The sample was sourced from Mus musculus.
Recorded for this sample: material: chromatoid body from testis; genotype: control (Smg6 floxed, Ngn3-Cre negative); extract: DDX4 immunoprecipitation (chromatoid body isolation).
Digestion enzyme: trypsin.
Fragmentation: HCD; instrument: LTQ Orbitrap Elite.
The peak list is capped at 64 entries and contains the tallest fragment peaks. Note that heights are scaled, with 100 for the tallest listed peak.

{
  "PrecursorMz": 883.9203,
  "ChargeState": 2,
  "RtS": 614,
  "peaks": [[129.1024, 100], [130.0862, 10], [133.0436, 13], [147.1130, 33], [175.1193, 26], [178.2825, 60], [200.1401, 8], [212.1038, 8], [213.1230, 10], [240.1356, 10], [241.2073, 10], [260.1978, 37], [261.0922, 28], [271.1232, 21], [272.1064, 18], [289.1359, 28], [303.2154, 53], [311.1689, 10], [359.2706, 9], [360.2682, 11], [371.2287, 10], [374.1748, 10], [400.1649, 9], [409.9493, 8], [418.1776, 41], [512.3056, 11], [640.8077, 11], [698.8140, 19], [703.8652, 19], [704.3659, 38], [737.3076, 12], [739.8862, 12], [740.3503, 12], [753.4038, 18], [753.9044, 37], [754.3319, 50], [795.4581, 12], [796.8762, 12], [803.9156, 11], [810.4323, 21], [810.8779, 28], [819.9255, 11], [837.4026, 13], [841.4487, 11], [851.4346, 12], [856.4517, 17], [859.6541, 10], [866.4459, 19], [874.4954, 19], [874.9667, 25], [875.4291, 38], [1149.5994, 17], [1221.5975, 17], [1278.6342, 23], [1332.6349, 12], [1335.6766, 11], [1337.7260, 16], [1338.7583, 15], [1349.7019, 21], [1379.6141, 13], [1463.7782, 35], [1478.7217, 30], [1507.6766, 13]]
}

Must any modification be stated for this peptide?
Yes, specifically carbamidomethylation on C1 and carbamidomethylation on C10.

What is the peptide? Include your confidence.
C(+57.02)KEAENSRLC(+57.02)MQIK (confidence 0.99)

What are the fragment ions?
ion	m/z
y1-H2O	129.1024
y1-NH3	130.0862
a1	133.0436
y1	147.1130
y2	260.1978
b2-H2O	271.1232
b2-NH3	272.1064
b2	289.1359
y3-NH3	371.2287
b3-H2O	400.1649
b3	418.1776
b12++	754.3319
y13++	803.9156
b13++	810.8779
parent-NH3++	875.4291
y9	1149.5994
y10	1278.6342
y11-NH3	1332.6349
y11	1349.7019
b11	1379.6141
y12	1478.7217
b12	1507.6766

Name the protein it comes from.
Outer dense fiber protein 2 (Odf2, A3KGV1), residues 355 to 368 (other genes whose proteins hold it: 1).

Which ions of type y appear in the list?
y1, y2, y9, y10, y11, y12 and y13.